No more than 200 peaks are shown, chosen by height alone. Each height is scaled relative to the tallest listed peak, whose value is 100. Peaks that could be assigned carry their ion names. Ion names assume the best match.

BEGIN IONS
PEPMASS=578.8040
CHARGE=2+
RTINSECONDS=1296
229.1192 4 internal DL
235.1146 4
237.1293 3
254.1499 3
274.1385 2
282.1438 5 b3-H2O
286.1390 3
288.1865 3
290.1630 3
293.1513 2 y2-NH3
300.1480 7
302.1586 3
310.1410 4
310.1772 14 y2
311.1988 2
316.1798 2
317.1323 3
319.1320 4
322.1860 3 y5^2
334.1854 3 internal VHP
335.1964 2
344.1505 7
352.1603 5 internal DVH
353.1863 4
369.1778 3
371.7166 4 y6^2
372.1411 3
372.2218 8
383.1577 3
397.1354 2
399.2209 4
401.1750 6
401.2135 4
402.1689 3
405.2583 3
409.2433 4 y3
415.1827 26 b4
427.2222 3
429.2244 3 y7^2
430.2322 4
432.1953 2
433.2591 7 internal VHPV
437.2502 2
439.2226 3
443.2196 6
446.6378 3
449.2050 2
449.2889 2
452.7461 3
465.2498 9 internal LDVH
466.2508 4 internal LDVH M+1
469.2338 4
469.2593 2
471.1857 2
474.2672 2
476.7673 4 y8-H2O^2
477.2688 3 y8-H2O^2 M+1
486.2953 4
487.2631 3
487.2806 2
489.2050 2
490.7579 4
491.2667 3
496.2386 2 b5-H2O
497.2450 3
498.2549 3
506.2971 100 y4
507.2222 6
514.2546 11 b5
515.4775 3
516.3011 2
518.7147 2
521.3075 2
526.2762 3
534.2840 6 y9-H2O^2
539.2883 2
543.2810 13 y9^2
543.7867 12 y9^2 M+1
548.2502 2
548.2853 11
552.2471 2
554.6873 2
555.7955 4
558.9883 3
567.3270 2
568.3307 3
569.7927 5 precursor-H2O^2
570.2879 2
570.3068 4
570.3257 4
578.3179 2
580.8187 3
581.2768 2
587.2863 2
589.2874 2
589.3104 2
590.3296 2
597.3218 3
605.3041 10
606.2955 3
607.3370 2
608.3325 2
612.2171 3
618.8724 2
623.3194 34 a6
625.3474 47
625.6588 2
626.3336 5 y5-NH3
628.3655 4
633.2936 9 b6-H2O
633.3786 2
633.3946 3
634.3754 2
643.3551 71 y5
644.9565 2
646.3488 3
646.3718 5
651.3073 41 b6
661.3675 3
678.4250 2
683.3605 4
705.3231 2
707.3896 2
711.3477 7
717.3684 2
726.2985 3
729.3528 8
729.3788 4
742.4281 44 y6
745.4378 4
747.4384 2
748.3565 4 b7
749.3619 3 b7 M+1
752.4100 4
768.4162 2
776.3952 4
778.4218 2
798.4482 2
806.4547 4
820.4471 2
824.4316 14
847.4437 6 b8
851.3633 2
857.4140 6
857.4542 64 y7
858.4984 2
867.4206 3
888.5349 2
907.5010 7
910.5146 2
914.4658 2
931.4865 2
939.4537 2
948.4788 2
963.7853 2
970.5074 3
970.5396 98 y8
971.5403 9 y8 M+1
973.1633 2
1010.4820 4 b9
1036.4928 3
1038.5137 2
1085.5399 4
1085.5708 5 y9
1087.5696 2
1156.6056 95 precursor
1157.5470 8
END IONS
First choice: ADLDVHPVYK (very high, 99%)
Formula: C53H81N13O16; Precursor error: +0.9 ppm; Bond coverage: 9 of 9; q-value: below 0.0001; From protein: Carbamoyl phosphate synthase large chain (carB, Q57C24); Measured neutral mass: 1155.593 Da; Order not fixed by the main ion series: none

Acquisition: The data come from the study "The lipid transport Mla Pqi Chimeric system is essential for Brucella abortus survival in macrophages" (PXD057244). The sample was prepared from Brucella abortus. Recorded for this sample: material: cell lysate; extract: Strep-tag affinity pull-down of MpcA (MagStrep XT beads). Proteins were digested with trypsin. MS/MS acquired on timsTOF Pro.